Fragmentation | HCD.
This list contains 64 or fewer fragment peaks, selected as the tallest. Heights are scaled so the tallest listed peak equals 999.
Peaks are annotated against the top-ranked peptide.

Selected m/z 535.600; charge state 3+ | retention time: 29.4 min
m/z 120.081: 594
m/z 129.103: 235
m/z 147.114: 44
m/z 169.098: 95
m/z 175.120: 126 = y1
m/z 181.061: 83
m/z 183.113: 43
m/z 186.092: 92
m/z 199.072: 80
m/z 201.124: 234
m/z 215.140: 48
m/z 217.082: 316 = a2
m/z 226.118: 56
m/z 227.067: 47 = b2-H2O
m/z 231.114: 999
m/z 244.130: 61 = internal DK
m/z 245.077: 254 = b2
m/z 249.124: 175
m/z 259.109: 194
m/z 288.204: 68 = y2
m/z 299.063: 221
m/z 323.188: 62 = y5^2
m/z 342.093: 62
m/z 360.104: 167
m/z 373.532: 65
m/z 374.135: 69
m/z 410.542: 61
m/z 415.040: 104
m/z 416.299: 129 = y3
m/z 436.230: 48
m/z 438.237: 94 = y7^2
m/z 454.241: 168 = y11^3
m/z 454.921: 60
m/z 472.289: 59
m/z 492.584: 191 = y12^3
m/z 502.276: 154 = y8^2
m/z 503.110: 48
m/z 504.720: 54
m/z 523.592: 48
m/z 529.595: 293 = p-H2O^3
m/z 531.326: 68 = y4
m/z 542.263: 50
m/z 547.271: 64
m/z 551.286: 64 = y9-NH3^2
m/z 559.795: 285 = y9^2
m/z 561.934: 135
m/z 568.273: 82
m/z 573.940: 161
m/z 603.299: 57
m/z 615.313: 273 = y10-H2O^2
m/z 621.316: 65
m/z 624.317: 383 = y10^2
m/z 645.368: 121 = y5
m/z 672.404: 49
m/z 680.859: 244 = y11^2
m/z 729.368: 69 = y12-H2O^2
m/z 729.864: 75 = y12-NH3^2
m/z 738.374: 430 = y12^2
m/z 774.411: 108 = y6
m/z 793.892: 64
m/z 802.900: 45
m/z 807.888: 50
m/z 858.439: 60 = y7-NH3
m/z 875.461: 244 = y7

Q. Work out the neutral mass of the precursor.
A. Applying (m/z − 1.00728) × 3 yields 1603.778 Da.

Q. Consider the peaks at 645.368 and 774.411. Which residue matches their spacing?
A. A gap of 129.043 fits glutamate (E), residue mass 129.043.

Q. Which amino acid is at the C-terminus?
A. It is arginine (R).

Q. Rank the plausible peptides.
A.
1. EDLEDKTENDKIR 99%